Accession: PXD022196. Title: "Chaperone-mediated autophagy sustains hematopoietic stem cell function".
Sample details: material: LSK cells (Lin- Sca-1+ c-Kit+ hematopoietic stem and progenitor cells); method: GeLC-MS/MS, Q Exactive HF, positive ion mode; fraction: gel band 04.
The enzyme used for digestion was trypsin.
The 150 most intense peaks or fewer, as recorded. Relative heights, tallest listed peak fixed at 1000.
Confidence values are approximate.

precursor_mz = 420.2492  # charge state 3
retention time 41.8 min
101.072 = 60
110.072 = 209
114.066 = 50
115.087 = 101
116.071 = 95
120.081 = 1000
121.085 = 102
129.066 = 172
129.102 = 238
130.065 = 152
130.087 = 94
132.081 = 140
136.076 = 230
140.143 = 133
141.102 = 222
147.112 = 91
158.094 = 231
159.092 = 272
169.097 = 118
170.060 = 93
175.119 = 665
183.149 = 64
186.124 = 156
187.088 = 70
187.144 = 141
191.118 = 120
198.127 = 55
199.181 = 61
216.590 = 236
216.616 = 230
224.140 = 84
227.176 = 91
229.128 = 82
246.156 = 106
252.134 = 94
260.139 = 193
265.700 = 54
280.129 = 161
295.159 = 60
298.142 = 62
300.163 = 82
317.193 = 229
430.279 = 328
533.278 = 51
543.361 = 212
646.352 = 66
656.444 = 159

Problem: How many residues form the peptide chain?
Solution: Residue count: 11.

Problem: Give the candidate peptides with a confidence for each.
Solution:
  KMKEIQAIAAR 0.99

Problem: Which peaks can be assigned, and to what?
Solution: 175.119 y1, 246.156 y2, 317.193 y3, 430.279 y4, 260.139 b2, 158.094 y1-NH3, 229.128 y2-NH3, 300.163 y3-NH3, 101.072 immonium Q

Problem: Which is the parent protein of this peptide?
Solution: Laminin subunit beta-3 (Lamb3, Q61087), residues 927 to 937.